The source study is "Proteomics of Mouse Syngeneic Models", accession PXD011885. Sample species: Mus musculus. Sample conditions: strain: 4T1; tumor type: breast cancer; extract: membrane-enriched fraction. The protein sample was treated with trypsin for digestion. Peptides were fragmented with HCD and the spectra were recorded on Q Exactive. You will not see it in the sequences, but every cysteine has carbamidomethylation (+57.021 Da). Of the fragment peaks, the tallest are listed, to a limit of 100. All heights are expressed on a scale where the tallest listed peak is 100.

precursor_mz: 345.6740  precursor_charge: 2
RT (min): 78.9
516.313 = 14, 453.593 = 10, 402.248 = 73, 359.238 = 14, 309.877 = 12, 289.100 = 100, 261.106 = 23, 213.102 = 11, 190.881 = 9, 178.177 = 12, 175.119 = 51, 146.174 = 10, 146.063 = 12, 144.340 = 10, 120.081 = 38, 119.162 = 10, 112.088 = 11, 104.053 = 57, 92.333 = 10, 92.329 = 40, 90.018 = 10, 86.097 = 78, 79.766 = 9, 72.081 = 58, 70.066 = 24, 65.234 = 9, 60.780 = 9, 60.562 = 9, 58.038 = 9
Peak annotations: none made
First choice: unknown
Measured neutral mass: 689.333 Da